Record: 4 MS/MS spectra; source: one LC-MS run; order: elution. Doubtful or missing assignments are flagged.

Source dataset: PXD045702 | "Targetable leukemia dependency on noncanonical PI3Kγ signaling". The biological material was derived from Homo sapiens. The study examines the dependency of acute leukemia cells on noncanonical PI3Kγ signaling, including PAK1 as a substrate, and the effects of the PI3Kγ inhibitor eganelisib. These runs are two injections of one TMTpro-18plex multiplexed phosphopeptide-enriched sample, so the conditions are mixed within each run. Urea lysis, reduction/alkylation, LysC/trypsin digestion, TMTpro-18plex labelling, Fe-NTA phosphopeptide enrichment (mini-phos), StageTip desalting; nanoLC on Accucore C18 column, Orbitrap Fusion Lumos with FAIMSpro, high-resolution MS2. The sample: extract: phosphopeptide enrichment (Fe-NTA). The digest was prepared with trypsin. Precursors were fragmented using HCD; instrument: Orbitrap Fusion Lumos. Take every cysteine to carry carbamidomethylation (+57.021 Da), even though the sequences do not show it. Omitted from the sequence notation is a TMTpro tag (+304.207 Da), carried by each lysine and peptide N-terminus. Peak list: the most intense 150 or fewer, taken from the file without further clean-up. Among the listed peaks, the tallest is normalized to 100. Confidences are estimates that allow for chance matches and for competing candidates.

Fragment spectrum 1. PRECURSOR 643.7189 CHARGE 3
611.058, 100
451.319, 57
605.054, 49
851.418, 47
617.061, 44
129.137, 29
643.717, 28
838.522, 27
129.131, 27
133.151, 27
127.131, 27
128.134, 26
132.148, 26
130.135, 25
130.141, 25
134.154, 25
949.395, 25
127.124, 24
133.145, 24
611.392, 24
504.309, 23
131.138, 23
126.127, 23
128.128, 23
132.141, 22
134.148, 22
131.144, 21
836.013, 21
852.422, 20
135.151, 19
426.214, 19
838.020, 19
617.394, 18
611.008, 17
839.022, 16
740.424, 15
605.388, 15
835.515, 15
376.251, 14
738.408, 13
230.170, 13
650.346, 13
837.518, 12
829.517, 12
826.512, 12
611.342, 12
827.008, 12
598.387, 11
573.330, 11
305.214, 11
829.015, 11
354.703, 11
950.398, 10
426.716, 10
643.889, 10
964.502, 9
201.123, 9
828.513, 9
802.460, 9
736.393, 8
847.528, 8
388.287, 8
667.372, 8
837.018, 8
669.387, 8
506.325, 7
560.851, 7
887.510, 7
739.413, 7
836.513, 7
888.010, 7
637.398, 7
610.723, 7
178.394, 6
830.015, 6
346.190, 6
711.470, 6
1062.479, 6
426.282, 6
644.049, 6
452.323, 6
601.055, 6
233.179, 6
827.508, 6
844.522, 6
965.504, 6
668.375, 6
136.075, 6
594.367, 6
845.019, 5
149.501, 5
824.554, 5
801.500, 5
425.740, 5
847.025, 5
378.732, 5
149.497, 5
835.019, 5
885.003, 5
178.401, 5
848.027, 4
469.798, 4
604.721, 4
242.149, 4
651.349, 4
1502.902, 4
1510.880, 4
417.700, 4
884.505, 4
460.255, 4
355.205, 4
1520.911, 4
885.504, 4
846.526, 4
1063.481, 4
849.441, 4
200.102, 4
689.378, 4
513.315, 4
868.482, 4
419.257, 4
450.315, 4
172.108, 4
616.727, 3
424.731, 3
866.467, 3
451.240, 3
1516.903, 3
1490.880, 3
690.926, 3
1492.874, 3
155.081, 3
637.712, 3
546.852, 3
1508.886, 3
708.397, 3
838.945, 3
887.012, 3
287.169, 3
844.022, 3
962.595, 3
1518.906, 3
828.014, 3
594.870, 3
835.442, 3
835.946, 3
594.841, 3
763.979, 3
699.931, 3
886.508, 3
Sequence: NKSS[+79.9663]LLFK
Est. probability: 95%
Lower-ranked matches: nothing close
Peak identities: 126.127 reporter; 127.124 reporter; 127.131 reporter; 128.128 reporter; 128.134 reporter; 129.131 reporter; 129.137 reporter; 130.135 reporter; 130.141 reporter; 131.138 reporter; 131.144 reporter; 132.141 reporter; 132.148 reporter; 133.145 reporter; 133.151 reporter; 134.148 reporter; 134.154 reporter; 135.151 reporter; 305.214 cleaved tag; 419.257 b1; 426.282 b2 2+; 451.319 y1; 452.323 y1 isotope; 469.798 b3 2+; 504.309 b4-H3PO4 2+; 560.851 b5-H3PO4 2+; 598.387 y2; 611.058 precursor-H3PO4 3+; 611.392 precursor-H3PO4 3+ isotope; 637.712 precursor-H2O 3+; 643.717 precursor 3+; 644.049 precursor 3+ isotope; 690.926 b7-H3PO4 2+; 711.470 y3; 824.554 y4; 1492.874 y7-H2O; 1510.880 y7

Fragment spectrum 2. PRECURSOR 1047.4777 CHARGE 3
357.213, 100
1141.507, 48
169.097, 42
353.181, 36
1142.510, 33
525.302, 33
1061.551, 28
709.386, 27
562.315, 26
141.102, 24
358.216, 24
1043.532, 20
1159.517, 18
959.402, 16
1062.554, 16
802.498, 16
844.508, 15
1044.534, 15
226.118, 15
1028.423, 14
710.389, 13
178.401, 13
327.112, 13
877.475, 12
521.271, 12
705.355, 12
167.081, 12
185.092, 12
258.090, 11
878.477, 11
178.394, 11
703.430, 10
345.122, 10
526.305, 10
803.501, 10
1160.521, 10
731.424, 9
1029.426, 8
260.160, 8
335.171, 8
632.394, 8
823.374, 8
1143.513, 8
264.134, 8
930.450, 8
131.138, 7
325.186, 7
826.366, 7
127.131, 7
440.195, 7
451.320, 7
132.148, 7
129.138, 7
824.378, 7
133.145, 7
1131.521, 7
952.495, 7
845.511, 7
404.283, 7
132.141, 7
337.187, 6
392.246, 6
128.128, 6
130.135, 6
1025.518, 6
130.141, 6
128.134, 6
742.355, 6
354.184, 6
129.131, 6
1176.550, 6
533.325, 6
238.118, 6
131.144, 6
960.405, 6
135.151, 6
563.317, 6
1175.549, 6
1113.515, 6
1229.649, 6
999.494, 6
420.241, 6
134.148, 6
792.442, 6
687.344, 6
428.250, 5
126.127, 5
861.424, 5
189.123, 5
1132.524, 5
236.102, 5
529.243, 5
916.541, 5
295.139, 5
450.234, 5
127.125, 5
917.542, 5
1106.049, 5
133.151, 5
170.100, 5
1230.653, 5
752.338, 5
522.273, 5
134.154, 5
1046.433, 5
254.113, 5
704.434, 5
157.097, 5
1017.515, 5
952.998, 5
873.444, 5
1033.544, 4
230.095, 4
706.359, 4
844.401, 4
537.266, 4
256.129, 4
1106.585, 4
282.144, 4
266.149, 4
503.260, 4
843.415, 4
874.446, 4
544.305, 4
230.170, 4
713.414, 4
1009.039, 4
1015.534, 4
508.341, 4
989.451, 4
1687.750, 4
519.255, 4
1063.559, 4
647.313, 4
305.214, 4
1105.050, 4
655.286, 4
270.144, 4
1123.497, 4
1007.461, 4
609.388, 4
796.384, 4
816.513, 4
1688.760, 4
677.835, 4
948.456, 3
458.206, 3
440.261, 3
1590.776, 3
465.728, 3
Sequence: STS[+79.9663]PSDSLPCSLAGS[+79.9663]PAPSPAPSPAPAGL
Est. probability: 70%
Lower-ranked matches: STS[+79.9663]PSDSLPCSLAGSPAPS[+79.9663]PAPSPAPAGL [15%]; ST[+79.9663]SPSDSLPCSLAGS[+79.9663]PAPSPAPSPAPAGL [5%]
The site of the modification is ambiguous.
Peak identities under the best match: 126.127 reporter; 127.125 reporter; 127.131 reporter; 128.128 reporter; 128.134 reporter; 129.131 reporter; 129.138 reporter; 130.135 reporter; 130.141 reporter; 131.138 reporter; 131.144 reporter; 132.141 reporter; 132.148 reporter; 133.145 reporter; 133.151 reporter; 134.148 reporter; 134.154 reporter; 135.151 reporter; 189.123 y2; 226.118 internal-PAG; 238.118 internal-APS-H2O; 256.129 internal-APS; 260.160 y3; 264.134 internal-PSP-H2O; 266.149 internal-PAP; 282.144 internal-PSP; 305.214 cleaved tag; 327.112 internal-PCS-H2O; 337.187 internal-PAPA; 345.122 internal-PCS; 353.181 internal-PAPS; 354.184 internal-PAPS isotope; 357.213 y4; 358.216 y4 isotope; 392.246 b1; 428.250 y5; 450.234 internal-PAPSP; 458.206 internal-SLPC; 521.271 internal-PAPSPA; 522.273 internal-PAPSPA isotope; 525.302 y6; 526.305 y6 isotope; 529.243 internal-PCSLA; 537.266 internal-PSPAPS; 562.315 b3-H3PO4; 563.317 b3-H3PO4 isotope; 709.386 y8; 710.389 y8 isotope; 826.366 b5-H2O; 861.424 b6-H3PO4; 877.475 y10; 878.477 y10 isotope; 948.456 b7-H3PO4; 959.402 b6; 960.405 b6 isotope; 1028.423 b7-H2O; 1029.426 b7-H2O isotope; 1061.551 y12; 1062.554 y12 isotope; 1063.559 y12 2nd isotope; 1131.521 a8; 1132.524 a8 isotope; 1141.507 b8-H2O; 1142.510 b8-H2O isotope; 1143.513 b8-H2O 2nd isotope; 1159.517 b8; 1160.521 b8 isotope; 1229.649 y14; 1230.653 y14 isotope; 1687.750 b13; 1688.760 b13 isotope

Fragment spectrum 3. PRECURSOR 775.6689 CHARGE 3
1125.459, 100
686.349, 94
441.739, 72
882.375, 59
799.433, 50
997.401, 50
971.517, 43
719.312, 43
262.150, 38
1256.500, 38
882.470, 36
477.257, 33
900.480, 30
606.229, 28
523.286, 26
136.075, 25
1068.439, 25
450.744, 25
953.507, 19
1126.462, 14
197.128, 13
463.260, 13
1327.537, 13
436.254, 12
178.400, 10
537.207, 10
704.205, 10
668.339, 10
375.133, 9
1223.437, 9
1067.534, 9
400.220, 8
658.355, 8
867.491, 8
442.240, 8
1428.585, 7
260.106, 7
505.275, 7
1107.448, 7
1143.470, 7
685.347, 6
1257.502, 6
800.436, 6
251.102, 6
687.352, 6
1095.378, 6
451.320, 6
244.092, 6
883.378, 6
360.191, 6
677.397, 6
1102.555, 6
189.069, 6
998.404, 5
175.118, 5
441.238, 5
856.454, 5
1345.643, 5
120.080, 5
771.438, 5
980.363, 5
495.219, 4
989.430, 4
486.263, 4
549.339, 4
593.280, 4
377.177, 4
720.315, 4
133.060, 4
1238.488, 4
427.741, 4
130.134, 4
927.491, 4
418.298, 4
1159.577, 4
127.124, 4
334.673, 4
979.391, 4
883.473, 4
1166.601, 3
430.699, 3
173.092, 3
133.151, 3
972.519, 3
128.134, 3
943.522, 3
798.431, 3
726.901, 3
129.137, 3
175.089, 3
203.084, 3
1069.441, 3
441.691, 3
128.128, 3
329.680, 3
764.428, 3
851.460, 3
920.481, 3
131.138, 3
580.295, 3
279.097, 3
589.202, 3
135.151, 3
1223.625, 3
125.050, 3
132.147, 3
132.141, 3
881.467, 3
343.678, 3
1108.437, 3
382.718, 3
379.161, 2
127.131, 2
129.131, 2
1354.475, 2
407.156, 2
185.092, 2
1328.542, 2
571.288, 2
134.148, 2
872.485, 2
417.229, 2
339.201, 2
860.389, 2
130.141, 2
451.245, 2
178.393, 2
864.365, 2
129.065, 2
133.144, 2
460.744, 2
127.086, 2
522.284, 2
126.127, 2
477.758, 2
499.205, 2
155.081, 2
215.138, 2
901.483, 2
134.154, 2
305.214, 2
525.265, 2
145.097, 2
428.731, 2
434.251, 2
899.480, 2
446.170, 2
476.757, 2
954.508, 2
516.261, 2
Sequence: MSYLTAMGADYLS[+79.9663]CDSR
Est. probability: 99%
Lower-ranked matches: nothing close
Peak identities: 126.127 reporter; 127.124 reporter; 127.131 reporter; 128.128 reporter; 128.134 reporter; 129.065 internal-GA; 129.131 reporter; 129.137 reporter; 130.134 reporter; 130.141 reporter; 131.138 reporter; 132.141 reporter; 132.147 reporter; 133.144 reporter; 133.151 reporter; 134.148 reporter; 134.154 reporter; 135.151 reporter; 136.075 imm(Y); 145.097 internal-TA-CO; 155.081 internal-TA-H2O; 173.092 internal-TA; 175.089 internal-AM-CO; 175.118 y1; 189.069 internal-MG; 197.128 internal-LT-H2O; 203.084 internal-AM; 215.138 internal-LT; 244.092 internal-GAD; 251.102 internal-SY; 260.106 y4-H2O 2+; 262.150 y2; 279.097 internal-DY; 305.214 cleaved tag; 375.133 internal-MGAD; 377.177 y3; 407.156 internal-GADY; 436.254 b1; 441.691 y7-H3PO4 2+; 499.205 y8-H3PO4 2+; 505.275 b2-H2O; 523.286 b2; 537.207 y4; 606.229 y5-H3PO4; 658.355 a3; 668.339 b3-H2O; 686.349 b3; 687.352 b3 isotope; 704.205 y5; 719.312 y6-H3PO4; 720.315 y6-H3PO4 isotope; 771.438 a4; 799.433 b4; 800.436 b4 isotope; 872.485 a5; 882.375 y7-H3PO4; 882.470 b5-H2O; 883.378 y7-H3PO4 isotope; 883.473 b5-H2O isotope; 900.480 b5; 901.483 b5 isotope; 943.522 a6; 953.507 b6-H2O; 954.508 b6-H2O isotope; 971.517 b6; 972.519 b6 isotope; 997.401 y8-H3PO4; 998.404 y8-H3PO4 isotope; 1068.439 y9-H3PO4; 1069.441 y9-H3PO4 isotope; 1095.378 y8; 1102.555 b7; 1125.459 y10-H3PO4; 1126.462 y10-H3PO4 isotope; 1159.577 b8; 1223.437 y10; 1256.500 y11-H3PO4; 1257.502 y11-H3PO4 isotope; 1327.537 y12-H3PO4; 1328.542 y12-H3PO4 isotope; 1345.643 b10; 1354.475 y11; 1428.585 y13-H3PO4

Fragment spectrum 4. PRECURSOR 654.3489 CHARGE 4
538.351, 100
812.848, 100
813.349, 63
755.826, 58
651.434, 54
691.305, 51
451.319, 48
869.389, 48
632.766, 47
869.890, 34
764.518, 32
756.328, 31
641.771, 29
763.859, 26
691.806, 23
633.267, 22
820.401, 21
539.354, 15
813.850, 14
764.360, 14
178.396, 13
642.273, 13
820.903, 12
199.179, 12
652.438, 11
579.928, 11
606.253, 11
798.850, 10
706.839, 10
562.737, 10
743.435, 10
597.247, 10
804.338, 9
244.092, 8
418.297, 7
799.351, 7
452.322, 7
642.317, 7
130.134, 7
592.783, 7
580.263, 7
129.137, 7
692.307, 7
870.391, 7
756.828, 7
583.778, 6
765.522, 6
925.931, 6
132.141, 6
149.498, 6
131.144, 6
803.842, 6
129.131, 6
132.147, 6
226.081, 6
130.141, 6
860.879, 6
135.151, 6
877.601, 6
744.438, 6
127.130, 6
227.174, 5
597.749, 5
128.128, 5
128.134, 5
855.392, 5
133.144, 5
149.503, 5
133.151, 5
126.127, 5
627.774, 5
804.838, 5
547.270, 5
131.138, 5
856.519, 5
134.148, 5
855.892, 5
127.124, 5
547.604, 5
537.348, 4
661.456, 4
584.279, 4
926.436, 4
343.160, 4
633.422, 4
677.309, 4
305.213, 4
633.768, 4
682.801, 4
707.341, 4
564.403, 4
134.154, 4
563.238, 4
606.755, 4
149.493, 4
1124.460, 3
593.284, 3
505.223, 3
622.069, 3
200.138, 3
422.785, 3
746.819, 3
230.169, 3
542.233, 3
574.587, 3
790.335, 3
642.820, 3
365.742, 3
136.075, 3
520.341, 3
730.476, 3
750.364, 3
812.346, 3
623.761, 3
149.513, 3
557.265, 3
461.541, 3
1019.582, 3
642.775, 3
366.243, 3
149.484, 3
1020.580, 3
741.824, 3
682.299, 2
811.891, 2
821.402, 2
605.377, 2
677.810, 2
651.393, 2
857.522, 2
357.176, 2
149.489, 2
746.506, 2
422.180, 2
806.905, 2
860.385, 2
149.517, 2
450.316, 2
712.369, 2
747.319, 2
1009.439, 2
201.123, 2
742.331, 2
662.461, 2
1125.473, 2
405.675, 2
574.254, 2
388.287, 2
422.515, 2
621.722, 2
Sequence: S[+79.9663]NHSAQDSAVENLLLLSK
Est. probability: 50%
Lower-ranked matches: SNHS[+79.9663]AQDSAVENLLLLSK [45%]
The site of the modification is ambiguous.
Peak identities under the best match: 126.127 reporter; 127.124 reporter; 127.130 reporter; 128.128 reporter; 128.134 reporter; 129.131 reporter; 129.137 reporter; 130.134 reporter; 130.141 reporter; 131.138 reporter; 131.144 reporter; 132.141 reporter; 132.147 reporter; 133.144 reporter; 133.151 reporter; 134.148 reporter; 134.154 reporter; 135.151 reporter; 199.179 internal-LL-CO; 201.123 internal-LS; 227.174 internal-LL; 244.092 internal-QD; 305.213 cleaved tag; 343.160 internal-VEN; 357.176 internal-ENL; 405.675 b4 2+; 451.319 y1; 452.322 y1 isotope; 505.223 b6 2+; 520.341 y2-H2O; 538.351 y2; 539.354 y2 isotope; 557.265 b8-H3PO4 2+; 562.737 b7 2+; 563.238 b7 2+ isotope; 592.783 b9-H3PO4 2+; 593.284 b9-H3PO4 2+ isotope; 597.247 b8-H2O 2+; 597.749 b8-H2O 2+ isotope; 606.253 b8 2+; 606.755 b8 2+ isotope; 632.766 b9-H2O 2+; 633.267 b9-H2O 2+ isotope; 633.422 y3-H2O; 633.768 b9-H2O 2+ 2nd isotope; 641.771 b9 2+; 642.273 b9 2+ isotope; 642.317 b10-H3PO4 2+; 642.775 b9 2+ 2nd isotope; 642.820 b10-H3PO4 2+ isotope; 651.434 y3; 652.438 y3 isotope; 682.299 b10-H2O 2+; 682.801 b10-H2O 2+ isotope; 691.305 b10 2+; 691.806 b10 2+ isotope; 692.307 b10 2+ 2nd isotope; 706.839 b11-H3PO4 2+; 707.341 b11-H3PO4 2+ isotope; 712.369 b4-H3PO4; 746.506 y4-H2O; 746.819 b11-H2O 2+; 747.319 b11-H2O 2+ isotope; 755.826 b11 2+; 756.328 b11 2+ isotope; 756.828 b11 2+ 2nd isotope; 763.859 b12-H3PO4 2+; 764.360 b12-H3PO4 2+ isotope; 764.518 y4; 765.522 y4 isotope; 803.842 b12-H2O 2+; 804.338 b12-NH3 2+; 804.838 b12-NH3 2+ isotope; 812.848 b12 2+; 813.349 b12 2+ isotope; 813.850 b12 2+ 2nd isotope; 820.401 b13-H3PO4 2+; 820.903 b13-H3PO4 2+ isotope; 821.402 b13-H3PO4 2+ 2nd isotope; 860.385 b13-H2O 2+; 860.879 b13-NH3 2+; 869.389 b13 2+; 869.890 b13 2+ isotope; 870.391 b13 2+ 2nd isotope; 877.601 y5; 925.931 b14 2+; 926.436 b14 2+ isotope; 1009.439 b6; 1124.460 b7; 1125.473 b7 isotope